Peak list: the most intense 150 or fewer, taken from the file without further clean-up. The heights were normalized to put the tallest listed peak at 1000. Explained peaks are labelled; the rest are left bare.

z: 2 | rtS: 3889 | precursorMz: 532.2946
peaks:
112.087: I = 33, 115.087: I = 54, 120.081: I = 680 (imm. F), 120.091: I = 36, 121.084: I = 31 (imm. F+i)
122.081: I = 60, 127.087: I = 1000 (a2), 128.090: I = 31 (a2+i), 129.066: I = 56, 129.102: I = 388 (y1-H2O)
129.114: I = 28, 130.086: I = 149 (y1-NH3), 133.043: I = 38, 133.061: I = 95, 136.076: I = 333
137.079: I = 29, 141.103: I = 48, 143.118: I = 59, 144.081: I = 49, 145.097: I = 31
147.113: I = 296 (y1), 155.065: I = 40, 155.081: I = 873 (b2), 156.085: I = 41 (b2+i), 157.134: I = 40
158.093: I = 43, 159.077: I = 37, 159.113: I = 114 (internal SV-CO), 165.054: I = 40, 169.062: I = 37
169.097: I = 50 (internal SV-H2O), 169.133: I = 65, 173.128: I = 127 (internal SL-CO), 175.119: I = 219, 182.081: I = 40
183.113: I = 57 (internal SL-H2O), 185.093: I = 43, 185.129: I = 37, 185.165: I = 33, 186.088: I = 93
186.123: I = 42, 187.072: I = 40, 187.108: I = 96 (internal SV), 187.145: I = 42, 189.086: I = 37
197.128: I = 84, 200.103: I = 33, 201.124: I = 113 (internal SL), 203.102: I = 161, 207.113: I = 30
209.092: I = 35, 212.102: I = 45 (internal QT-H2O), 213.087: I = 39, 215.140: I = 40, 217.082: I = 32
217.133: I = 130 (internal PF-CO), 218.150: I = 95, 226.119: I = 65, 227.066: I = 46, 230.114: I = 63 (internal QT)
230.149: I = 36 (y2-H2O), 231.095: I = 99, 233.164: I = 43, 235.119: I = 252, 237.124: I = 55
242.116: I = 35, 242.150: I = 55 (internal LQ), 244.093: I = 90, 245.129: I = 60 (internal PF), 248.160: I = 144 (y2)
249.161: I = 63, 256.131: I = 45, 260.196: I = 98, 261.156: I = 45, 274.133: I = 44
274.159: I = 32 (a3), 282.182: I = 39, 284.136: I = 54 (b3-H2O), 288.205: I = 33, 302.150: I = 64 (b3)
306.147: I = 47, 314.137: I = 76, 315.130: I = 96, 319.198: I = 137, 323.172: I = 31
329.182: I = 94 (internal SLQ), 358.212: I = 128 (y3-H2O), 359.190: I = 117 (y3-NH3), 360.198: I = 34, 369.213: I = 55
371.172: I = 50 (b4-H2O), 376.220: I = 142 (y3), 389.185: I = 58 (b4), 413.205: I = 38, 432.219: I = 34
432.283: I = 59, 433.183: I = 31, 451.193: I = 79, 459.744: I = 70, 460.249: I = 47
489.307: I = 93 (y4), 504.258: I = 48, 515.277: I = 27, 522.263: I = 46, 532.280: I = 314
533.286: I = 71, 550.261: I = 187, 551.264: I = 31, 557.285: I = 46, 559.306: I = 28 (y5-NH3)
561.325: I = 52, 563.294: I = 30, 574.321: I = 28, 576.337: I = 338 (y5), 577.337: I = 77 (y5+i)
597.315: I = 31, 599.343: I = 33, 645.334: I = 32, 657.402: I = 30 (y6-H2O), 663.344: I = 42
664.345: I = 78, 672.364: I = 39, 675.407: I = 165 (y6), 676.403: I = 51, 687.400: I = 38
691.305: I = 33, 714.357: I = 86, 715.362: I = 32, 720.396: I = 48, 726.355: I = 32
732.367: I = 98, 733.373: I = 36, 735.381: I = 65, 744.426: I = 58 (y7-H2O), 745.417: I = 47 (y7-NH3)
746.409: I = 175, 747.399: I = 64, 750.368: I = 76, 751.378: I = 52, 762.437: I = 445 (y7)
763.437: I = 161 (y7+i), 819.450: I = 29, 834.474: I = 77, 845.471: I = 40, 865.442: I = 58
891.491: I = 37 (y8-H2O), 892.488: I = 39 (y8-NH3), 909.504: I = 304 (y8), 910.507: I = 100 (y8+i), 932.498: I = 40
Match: GPFSVSLQTK
Posterior probability: 99%
Other contenders: none
Modified residues: none | Theoretical neutral mass: 1062.5710 Da | Error: +3.5 ppm | Share of listed intensity explained: 52% | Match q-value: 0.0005 | Organism: Cupriavidus metallidurans | Measured neutral mass: 1062.575 Da | Cleavage: one end was not made by the enzyme | Residues whose order the peaks leave open: G1-P2

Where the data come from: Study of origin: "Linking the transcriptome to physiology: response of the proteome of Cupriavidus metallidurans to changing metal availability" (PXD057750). Source organism: Cupriavidus metallidurans CH34. Experimental condition: medium: Tris-buffered mineral salt medium with sodium gluconate. Enzymatic digestion was performed using trypsin. Spectra were acquired by HCD fragmentation; the instrument was Orbitrap Exploris 480.